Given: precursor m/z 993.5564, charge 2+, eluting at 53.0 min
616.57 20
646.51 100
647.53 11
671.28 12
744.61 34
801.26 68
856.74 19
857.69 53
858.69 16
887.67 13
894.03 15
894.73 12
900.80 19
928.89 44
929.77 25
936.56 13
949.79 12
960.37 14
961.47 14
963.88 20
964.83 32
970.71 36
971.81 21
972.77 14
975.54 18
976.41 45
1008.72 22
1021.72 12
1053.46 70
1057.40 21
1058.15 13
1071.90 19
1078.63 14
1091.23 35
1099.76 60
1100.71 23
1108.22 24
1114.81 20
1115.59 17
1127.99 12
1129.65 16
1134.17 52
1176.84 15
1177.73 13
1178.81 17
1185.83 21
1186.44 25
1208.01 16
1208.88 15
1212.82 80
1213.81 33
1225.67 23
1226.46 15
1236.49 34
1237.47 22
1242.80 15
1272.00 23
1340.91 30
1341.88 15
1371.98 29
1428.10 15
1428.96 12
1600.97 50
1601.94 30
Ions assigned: b6 (646.51), y10 (1212.82), y13++ (801.26), y9 (1099.76), y7 (857.69), y13 (1600.97), y8 (970.71), y6 (744.61), y10 13C (1213.81), y13 13C (1601.94), y11 (1340.91), b11-NH3 (1225.67), y9 13C (1100.71), y8 13C (971.81), y5 (616.57), y7 13C (858.69), b10 (1129.65), y11 13C (1341.88), b11 (1242.80), b8 (887.67), y11++ (671.28), b6 13C (647.53)
Likeliest peptide: AQGEPYKLEILQSILQR (confidence 99%)
Molecular formula: C89H148N24O27 | Bonds covered: 8 of 16 | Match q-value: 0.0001 | Species: Chlamydomonas reinhardtii | Measured neutral mass: 1985.098 Da

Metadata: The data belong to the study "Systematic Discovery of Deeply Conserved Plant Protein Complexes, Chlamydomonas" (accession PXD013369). The specimen is from Chlamydomonas reinhardtii. For digestion, trypsin was used. Which fragmentation method? CID. The fragment scans are low resolution (about ±0.5 m/z).